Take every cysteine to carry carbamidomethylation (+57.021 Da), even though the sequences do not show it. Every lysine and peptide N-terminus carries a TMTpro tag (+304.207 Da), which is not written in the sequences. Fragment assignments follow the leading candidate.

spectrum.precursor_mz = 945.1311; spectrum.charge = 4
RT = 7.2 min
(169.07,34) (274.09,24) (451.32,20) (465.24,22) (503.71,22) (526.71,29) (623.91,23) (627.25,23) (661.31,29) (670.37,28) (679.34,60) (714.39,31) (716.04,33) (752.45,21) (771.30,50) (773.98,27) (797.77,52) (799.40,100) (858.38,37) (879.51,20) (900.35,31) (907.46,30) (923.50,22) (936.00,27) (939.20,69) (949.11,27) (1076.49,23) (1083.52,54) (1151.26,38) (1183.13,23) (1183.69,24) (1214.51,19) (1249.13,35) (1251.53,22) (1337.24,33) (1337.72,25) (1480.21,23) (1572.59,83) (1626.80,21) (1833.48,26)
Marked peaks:
* 627.25 = y4
* 771.30 = y6 +GS
* 900.35 = y7 +E
* 1214.51 = y10 +VNT
* 465.24 = b1 +C
* 679.34 = b3 +VD
* 907.46 = b5 +ID
Putative peptide: CVDIDECGTEGANCGADQFCVNTEGSYECR (tentative)

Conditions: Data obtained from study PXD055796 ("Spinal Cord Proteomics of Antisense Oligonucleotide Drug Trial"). The sample comes from Homo sapiens. Experimental condition: run type: fraction series; material: spinal cord tissue; extract: high-pH reversed-phase peptide fraction; fraction: 23. The digestion used trypsin. Run on Orbitrap Astral, fragmented with HCD.